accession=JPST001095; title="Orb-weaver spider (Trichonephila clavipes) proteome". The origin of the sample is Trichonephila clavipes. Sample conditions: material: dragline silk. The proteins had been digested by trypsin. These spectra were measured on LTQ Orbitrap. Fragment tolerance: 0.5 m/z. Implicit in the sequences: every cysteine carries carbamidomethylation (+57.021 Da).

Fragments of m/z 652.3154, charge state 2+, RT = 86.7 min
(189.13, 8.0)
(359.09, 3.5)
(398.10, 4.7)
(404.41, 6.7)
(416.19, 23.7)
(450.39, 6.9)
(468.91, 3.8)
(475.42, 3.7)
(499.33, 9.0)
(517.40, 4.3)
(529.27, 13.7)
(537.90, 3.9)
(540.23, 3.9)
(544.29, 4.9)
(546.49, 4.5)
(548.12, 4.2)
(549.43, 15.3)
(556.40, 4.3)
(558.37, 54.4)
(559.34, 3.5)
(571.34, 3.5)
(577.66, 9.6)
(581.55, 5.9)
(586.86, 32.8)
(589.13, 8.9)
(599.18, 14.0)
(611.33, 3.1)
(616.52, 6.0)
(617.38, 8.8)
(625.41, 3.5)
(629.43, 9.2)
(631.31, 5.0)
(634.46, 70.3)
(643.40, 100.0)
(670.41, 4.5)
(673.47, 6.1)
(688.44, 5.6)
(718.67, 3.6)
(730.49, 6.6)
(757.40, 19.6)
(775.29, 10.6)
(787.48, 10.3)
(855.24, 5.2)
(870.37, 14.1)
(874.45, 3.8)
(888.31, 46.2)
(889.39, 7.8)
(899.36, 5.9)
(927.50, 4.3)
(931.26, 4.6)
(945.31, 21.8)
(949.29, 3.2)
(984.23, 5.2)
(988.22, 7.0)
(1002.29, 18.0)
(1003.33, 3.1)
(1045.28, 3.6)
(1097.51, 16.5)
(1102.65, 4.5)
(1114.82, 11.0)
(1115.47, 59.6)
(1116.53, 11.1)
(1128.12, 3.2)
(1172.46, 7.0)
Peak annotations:
- y2, 189.13
- y4, 359.09
- y5, 416.19
- y6, 529.27
- y8, 673.47
- y9, 730.49
- y10, 787.48
- y11, 874.45
- b10, 631.31
- b12, 775.29
- b13, 888.31
- b14, 945.31
- b15, 1002.29
- b16, 1115.47
- b17, 1172.46
- y5-H2O, 398.10
- b13-H2O, 870.37
- b16-H2O, 1097.51
- precursor-H2O^2+, 643.40
- b13 isotope, 889.39
- b15 isotope, 1003.33
- b16 isotope, 1116.53
Candidate: GSGGGGGSGGGSIGGLGL, 0.99
Modified residues: none
Formula: C51H86N18O22
Monoisotopic mass: 1302.6164 Da
Error: -0.1 ppm
Explained intensity: 50%
Observed mass: 1302.616 Da
Termini: one end was not made by the enzyme